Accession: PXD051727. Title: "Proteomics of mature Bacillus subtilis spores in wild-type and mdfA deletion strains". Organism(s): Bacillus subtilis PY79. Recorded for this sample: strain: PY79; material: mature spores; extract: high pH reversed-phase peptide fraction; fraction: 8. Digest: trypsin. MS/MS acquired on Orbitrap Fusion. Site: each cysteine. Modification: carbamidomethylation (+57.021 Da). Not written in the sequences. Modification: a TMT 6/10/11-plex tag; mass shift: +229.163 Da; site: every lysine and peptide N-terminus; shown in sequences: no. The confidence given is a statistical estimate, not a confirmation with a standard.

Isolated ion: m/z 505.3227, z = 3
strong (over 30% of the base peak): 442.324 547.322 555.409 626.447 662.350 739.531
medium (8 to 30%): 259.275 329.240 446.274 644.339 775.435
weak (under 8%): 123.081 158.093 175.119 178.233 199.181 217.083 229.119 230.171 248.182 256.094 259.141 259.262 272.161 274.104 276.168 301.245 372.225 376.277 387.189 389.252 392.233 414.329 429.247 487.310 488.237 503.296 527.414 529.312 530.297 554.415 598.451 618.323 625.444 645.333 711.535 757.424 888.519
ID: VLLALIDTGLTR, probability 0.99
Modified residues: only the fixed ones
Chemical formula: C66[13C]4H125N16[15N]O19
Calculated mass: 1512.9442 Da
Error: +1.4 ppm
Share of listed intensity explained: 90%
Protein match: Adenylosuccinate lyase (purB, P12047)
Neutral mass: 1512.946 Da
Residues whose order the peaks leave open: none
Peak annotations:
| m/z | ion |
|---|---|
| 175.12 | y1+ |
| 276.17 | y2+ |
| 389.25 | y3+ |
| 446.27 | y4+ |
| 547.32 | y5+ |
| 662.35 | y6+ |
| 775.44 | y7+ |
| 888.52 | y8+ |
| 329.24 | b1+ |
| 442.32 | b2+ |
| 555.41 | b3+ |
| 626.45 | b4+ |
| 739.53 | b5+ |
| 158.09 | y1-NH3+ |
| 259.14 | y2-NH3+ |
| 372.23 | y3-NH3+ |
| 429.25 | y4-NH3+ |
| 529.31 | y5-H2O+ |
| 530.30 | y5-NH3+ |
| 644.34 | y6-H2O+ |
| 757.42 | y7-H2O+ |
| 301.25 | a1+ |
| 414.33 | a2+ |
| 527.41 | a3+ |
| 598.45 | a4+ |
| 711.54 | a5+ |
| 217.08 | internal-DT |
| 229.12 | internal-ID |
| 256.09 | internal-DTG-H2O |
| 272.16 | internal-TGL |
| 274.10 | internal-DTG |
| 387.19 | internal-IDTG |
| 230.17 | intact tag |